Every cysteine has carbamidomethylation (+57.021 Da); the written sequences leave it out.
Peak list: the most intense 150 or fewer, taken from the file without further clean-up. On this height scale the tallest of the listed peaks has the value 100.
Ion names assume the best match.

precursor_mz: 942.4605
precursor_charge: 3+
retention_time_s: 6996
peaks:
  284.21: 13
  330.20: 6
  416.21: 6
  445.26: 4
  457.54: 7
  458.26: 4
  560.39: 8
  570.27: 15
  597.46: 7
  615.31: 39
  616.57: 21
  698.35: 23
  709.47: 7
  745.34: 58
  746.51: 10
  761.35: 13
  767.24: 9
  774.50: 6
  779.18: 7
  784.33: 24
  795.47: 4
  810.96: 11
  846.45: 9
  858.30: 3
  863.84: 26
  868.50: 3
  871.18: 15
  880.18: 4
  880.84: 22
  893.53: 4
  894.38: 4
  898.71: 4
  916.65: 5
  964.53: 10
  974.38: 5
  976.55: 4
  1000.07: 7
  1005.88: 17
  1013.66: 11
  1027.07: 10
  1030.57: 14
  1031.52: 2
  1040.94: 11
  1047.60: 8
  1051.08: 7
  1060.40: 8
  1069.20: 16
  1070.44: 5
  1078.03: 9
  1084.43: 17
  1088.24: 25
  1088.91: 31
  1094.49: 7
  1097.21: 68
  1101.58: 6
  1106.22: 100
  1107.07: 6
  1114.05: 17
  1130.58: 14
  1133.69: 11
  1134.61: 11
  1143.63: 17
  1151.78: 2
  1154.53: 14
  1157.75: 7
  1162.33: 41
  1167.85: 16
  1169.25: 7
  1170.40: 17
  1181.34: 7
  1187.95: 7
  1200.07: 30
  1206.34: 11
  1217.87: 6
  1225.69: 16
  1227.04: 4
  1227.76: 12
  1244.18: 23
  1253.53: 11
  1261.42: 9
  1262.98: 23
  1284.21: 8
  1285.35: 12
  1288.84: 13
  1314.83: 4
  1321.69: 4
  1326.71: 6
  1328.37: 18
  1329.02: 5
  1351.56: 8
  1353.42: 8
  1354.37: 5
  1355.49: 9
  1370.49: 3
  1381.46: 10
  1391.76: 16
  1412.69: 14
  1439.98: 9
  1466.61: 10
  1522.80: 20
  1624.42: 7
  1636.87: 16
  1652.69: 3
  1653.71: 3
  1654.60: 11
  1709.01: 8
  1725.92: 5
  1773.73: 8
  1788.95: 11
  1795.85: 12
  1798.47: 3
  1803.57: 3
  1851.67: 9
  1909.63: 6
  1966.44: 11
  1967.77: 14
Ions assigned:
- 745.34: y6
- 858.30: y7
- 458.26: y8²⁺
- 1030.57: y9
- 1143.63: y10
- 1725.92: y15
- 863.84: y15²⁺
- 964.53: y17²⁺
- 1106.22: y20²⁺
- 1162.33: y21²⁺
- 615.31: b6
- 1013.66: b10
- 1288.84: b13
- 1522.80: b15
- 1795.85: b17
- 1967.77: b19
- 1040.94: b20²⁺
- 810.96: y14-H2O²⁺
- 1097.21: y20-H2O²⁺
- 597.46: b6-H2O
- 746.51: y6 M+1
- 1031.52: y9 M+1
Proposed peptides:
- LFLGALPGEDSSTSFCLN(+0.98)GLWAQGQR | favoured
- LFLGALPGEDSSTSFCLNGLWAQGQ(+0.98)R | outside chance
- LFLGALPGEDSSTSFCLNGLWAQ(+0.98)GQR | outside chance
Organism: Homo sapiens

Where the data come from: The sample derives from Homo sapiens. Experimental condition: material: blood plasma, immunodepleted of 14 abundant proteins. Protease used: trypsin. MS2 spectra: CID, acquired on LTQ Orbitrap Elite. Expect fragment mass errors of up to 0.5 m/z.